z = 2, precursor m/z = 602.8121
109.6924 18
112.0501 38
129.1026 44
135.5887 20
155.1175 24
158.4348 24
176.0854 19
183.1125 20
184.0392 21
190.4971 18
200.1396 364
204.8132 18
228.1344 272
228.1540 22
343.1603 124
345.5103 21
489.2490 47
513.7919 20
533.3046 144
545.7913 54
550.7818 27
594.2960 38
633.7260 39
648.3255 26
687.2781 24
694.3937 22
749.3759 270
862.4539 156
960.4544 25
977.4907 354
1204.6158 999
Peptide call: NLDITDTREK (prob. 99%)
PTMs: none
Mass error: +0.1 ppm
Matched intensity: 83%
Bonds covered: 6 of 9
Source protein: Argininosuccinate synthase (argG, Q8X9M0)
Location: 409-418
Taxon: Escherichia coli
Order not fixed by the main ion series: T7-K10
Ions assigned: 1204.62 precursor+ | 200.14 a2+ | 977.49 y8+ | 228.13 b2+ | 749.38 y6+ | 533.30 y4+ | 343.16 b3+ | 545.79 y9++ | 489.25 y8++ | 129.10 y1-H2O+ | 594.30 precursor-NH3++ | 648.33 y5+

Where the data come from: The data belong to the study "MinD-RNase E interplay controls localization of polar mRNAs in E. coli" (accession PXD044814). This one is from Escherichia coli. Sample details: strain: chi1488 (minicell-producing); material: minicells (cell poles); extract: anti-GFP pull-down of MS2-GFP-bound RNA, on-bead tryptic digest. The protein sample was treated with trypsin for digestion. The data come from Q Exactive Plus. Charge deconvolution was applied to those fragments whose charge was readable.